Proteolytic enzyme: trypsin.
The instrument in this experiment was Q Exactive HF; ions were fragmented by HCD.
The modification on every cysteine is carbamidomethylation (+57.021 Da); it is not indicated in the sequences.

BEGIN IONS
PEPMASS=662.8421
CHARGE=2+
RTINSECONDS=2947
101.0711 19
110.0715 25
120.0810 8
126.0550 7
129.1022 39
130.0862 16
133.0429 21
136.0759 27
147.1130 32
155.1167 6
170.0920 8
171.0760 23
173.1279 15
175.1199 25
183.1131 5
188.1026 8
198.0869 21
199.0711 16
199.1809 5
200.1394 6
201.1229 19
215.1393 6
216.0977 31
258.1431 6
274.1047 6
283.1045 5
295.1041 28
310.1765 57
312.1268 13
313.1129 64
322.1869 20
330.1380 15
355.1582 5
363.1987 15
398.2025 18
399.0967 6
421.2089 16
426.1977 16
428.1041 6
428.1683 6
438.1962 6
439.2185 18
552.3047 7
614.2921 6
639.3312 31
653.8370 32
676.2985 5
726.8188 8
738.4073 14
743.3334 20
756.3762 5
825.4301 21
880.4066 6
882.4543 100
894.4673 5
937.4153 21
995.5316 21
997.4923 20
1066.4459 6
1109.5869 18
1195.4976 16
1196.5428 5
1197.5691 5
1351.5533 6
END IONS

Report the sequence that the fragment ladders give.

The neutral mass of the precursor (m/z 662.8421, 2+) is 1323.670 Da.

y series, read from the C-terminus, starting from water plus a proton (19.018):
y1 147.1130: +128.0952 = K
y2 310.1765: +163.0635 = Y
y3 439.2185: +129.0420 = E
y4 552.3047: +113.0862 = L/I
y5 639.3312: +87.0265 = S
y6 738.4073: +99.0761 = V
y7 825.4301: +87.0228 = S
y8 882.4543: +57.0242 = G
y9 995.5316: +113.0773 = L/I
y10 1109.5869: +114.0553 = N
Step from the last y ion to MH+: 215.09 = possibly N + T, or Q + S (order not shown)

b series, N-terminal end first, starting from the mass of a proton (1.007):
b2 216.0977: +215.0904 = possibly N + T, or Q + S (order not shown)
b3 330.1380: +114.0403 = N

From these steps alone: <215.0904>NLGSVSLEYK. Leu and Ile weigh the same, so both are written L.

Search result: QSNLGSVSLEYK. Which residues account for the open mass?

215.0904: QS, 215.091 by calculation
The peptide's calculated mass is 1323.667 Da.

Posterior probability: 99%
Interpreted peaks: 101.0711: a1, 129.1022: y1-H2O, 130.0862: y1-NH3, 136.0759: immonium Y, 147.1130: y1, 173.1279: internal-SL-CO, 183.1131: internal-SL-H2O, 188.1026: a2, 198.0869: b2-H2O, 199.0711: b2-NH3, 201.1229: internal-SL, 216.0977: b2, 258.1431: internal-LGS, 310.1765: y2, 312.1268: b3-H2O, 313.1129: b3-NH3, 330.1380: b3, 421.2089: y3-H2O, 426.1977: b4-NH3, 439.2185: y3, 552.3047: y4, 639.3312: y5, 653.8370: precursor-H2O 2+, 738.4073: y6, 825.4301: y7, 882.4543: y8, 995.5316: y9, 997.4923: b10-H2O, 1109.5869: y10